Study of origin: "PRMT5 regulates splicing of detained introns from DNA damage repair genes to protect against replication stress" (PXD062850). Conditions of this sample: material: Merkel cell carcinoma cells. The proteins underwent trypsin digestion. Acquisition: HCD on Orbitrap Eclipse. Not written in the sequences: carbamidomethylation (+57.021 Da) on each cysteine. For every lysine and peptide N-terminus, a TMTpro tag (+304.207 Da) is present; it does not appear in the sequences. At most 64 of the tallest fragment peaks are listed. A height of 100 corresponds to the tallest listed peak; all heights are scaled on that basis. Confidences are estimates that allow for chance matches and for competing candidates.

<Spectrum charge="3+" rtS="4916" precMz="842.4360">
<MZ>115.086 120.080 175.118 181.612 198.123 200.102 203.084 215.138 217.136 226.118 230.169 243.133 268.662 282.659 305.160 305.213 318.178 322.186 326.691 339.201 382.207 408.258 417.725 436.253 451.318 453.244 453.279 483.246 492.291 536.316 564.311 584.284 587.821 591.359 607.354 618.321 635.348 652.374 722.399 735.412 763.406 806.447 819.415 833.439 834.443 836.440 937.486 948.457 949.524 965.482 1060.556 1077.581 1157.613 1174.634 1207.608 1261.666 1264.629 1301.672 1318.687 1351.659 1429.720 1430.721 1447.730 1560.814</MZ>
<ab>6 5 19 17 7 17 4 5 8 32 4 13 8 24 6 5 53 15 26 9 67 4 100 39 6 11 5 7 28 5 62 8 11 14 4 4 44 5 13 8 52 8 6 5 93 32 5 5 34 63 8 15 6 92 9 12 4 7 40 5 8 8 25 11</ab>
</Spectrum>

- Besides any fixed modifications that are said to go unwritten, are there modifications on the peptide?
  The answer is no.

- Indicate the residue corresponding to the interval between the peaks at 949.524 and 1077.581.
  The gap amounts to 128.057; the matching residue is glutamine (Q) at residue mass 128.059.

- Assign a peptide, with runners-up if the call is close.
  MQAQAMLEGSPQLNMVGLFR [0.99]

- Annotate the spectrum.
  immonium F = 120.08, y1 = 175.12, int. PQ-CO = 198.12, int. QA = 200.10, int. AM = 203.08, int. LE-CO = 215.14, int. PQ = 226.12, int. LE = 243.13, y2-NH3 = 305.16, intact tag = 305.21, int. GLF = 318.18, y2 = 322.19, int. PQL = 339.20, a1 = 408.26, b1 = 436.25, int. PQLN = 453.24, y4 = 492.29, a2 = 536.32, b2 = 564.31, int. PQLNM = 584.28, y10^2 = 587.82, y5 = 591.36, a3 = 607.35, b3-NH3 = 618.32, b3 = 635.35, y6 = 722.40, a4 = 735.41, b4 = 763.41, a5 = 806.45, y7-NH3 = 819.42, b5 = 834.44, y7 = 836.44, a6 = 937.49, b6-NH3 = 948.46, y8 = 949.52, b6 = 965.48, b7-H2O = 1060.56, y9 = 1077.58, y10-NH3 = 1157.61, y10 = 1174.63, b8 = 1207.61, y11 = 1261.67, b9 = 1264.63, y12-NH3 = 1301.67, y12 = 1318.69, b10 = 1351.66, y13-H2O = 1429.72, y13-H2O isotope = 1430.72, y13 = 1447.73, y14 = 1560.81

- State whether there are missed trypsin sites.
  None present.